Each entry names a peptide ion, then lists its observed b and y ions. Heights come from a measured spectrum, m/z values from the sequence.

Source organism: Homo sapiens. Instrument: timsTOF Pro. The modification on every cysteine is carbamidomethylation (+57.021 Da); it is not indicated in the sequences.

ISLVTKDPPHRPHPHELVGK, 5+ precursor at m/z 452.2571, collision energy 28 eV
303.203|118 (y3)
341.698|451 (y6++)
390.224|999 (y7++)
416.287|483 (y4)
507.280|612 (y9++)
545.329|945 (y5)
585.331|730 (y10++)
653.860|569 (y11++)
682.388|462 (y6)
702.386|763 (y12++)
750.913|430 (y13++)
757.445|505 (b7)
779.441|107 (y7)
808.426|376 (y14++)

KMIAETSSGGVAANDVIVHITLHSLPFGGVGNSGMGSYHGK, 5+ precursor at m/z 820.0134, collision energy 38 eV
204.134|236 (y2)
341.193|275 (y3)
373.227|362 (b3)
390.179|629 (y7++)
444.264|165 (b4)
453.223|393 (b9++)
462.206|260 (y9++)
481.734|621 (b10++)
504.257|598 (y4)
519.227|551 (y10++)
531.268|503 (b11++)
547.738|787 (y11++)
566.787|732 (b12++)
573.307|755 (b5)
591.289|440 (y5)
597.272|268 (y12++)
602.306|330 (b13++)
625.783|79 (y13++)
648.310|559 (y6)
654.294|574 (y14++)
674.354|385 (b6)
716.840|559 (b15++)
727.828|370 (y15++)
761.386|464 (b7)
766.375|480 (b16++)
776.354|362 (y16++)
779.350|448 (y7)
822.917|456 (b17++)
836.372|732 (y8)
848.418|378 (b8)
872.451|244 (b18++)
905.440|212 (b9)
923.404|354 (y9)
944.942|275 (y19++)
962.461|818 (b10)
997.522|401 (b20++)
1001.484|480 (y20++)
1037.447|165 (y10)
1052.007|244 (y21++)
1061.530|999 (b11)
1094.468|448 (y11)
1132.567|79 (b12)
1173.118|252 (b23++)
1203.604|228 (b13)
1226.613|330 (y24++)
1283.155|94 (y25++)
1307.580|252 (y14)
1454.648|283 (y15)

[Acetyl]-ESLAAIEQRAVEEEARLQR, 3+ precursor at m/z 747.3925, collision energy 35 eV
259.092|677 (b2)
372.177|677 (b3)
416.262|322 (y3)
605.825|289 (b11++)
678.871|588 (y11++)
884.436|721 (b8)
912.958|999 (b16++)
935.000|799 (y16++)
991.543|366 (y17++)
1033.529|799 (b18++)
1356.734|311 (y11)

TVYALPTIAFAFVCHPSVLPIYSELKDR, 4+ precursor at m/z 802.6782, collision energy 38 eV
364.187|372 (b3)
435.224|999 (b4)
548.308|813 (b5)
747.400|965 (y6)
907.467|339 (y15++)
957.001|203 (y16++)
1023.547|914 (y8)
1030.535|203 (y17++)
1120.600|796 (y9)
1139.588|813 (y19++)
1175.107|982 (y20++)
1282.172|626 (y22++)
1330.699|491 (y23++)

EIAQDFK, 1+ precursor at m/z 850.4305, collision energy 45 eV
294.181|812 (y2)
314.171|175 (b3)
409.208|999 (y3)
442.230|712 (b4)
537.267|961 (y4)
557.257|762 (b5)
608.304|762 (y5)
704.325|737 (b6)
721.388|137 (y6)